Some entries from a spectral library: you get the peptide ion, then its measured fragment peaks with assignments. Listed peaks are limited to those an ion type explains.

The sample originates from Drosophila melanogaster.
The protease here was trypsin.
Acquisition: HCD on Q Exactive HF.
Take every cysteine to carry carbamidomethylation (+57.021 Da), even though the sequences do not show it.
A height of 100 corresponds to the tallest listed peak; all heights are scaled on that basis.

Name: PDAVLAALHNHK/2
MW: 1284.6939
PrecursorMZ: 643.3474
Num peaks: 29
110.07 8 immonium H
147.11 4 y1
185.09 13 a2
213.09 51 b2
252.11 10 internal HN
266.16 5 y2-18
284.12 100 b3
284.17 5 y2
286.14 4 internal DAV
355.20 36 a4
381.19 5 y3-17
383.19 35 b4
398.21 15 y3
496.28 7 b5
518.25 5 y4-17
535.27 16 y4
537.32 4 y10^2+
567.31 4 b6
638.35 5 b7
648.36 11 y5
702.37 6 y6-17
719.40 23 y6
773.40 8 y7-17
790.43 38 y7
886.50 10 y8-17
903.52 44 y8
1002.58 10 y9
1073.62 7 y10
1188.64 5 y11
Probability: 90%